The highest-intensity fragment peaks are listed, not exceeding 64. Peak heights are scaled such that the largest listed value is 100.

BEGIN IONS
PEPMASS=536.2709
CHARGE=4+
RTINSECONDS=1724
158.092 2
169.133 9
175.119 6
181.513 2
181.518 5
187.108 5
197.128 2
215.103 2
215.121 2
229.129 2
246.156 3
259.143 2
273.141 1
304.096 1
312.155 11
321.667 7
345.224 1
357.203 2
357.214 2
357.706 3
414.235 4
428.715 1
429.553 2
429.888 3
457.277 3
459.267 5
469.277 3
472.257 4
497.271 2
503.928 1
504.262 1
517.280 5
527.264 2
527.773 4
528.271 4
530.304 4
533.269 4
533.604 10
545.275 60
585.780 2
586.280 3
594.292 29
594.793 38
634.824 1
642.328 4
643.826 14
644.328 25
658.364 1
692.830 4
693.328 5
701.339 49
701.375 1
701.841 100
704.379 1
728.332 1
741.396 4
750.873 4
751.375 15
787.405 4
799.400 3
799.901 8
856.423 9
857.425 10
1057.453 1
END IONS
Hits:
1) KLDGMPVDVDEREQANVAR (confident)
Modified residues: none
Theoretical neutral mass: 2141.0535 Da
Precursor error: +0.5 ppm
Explained intensity: 62%
Backbone bonds with an ion: 15 of 18
From protein: Dynein axonemal light chain 1 (LC1, Q9XHH2)
Species: Chlamydomonas reinhardtii
Order not fixed by the main ion series: K1-D3, D10-E11
What each peak is:
mz,ion
545.275,b5
701.339,y12^2
594.793,y10^2+i
594.292,y10^2
643.826,y11^2
312.155,internal-PVD
169.133,internal-PV-CO
856.423,b8
321.667,b6^2
175.119,y1
187.108,internal-VD-CO
517.280,a5
459.267,y4
693.328,y12-NH3^2+i
414.235,b4
528.271,y9-H2O^2+i
741.396,b7
533.269,y14^3
472.257,y8^2
527.773,y9-H2O^2
642.328,b6
787.405,y7
750.873,y13^2
692.830,y12-NH3^2
530.304,y5
246.156,y2
799.400,y14^2
429.888,y11^3+i
429.553,y11^3
215.103,internal-VD
229.129,y2-NH3
527.264,b5-H2O
357.214,b3
585.780,y10-NH3^2
158.092,y1-NH3
197.128,internal-PV
273.141,b5^2
658.364,y6
345.224,y3
304.096,internal-DGM
428.715,b8^2
634.824,y11-H2O^2

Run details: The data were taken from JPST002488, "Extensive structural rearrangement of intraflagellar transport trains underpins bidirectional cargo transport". Sample: Chlamydomonas reinhardtii. Sample conditions: strain: CC-4422 (dhc1b-3, mt+); genotype: dhc1b-3 temperature-sensitive dynein-2 heavy chain mutant; material: cilia; treatment: 34 °C for 10 hours, in situ DSSO cross-linking; medium: Tris-acetate-phosphate (TAP); extract: DSSO cross-linked peptides, size exclusion chromatography fraction; fraction: SEC C4. Protease used: trypsin. MS/MS acquired on Orbitrap Eclipse.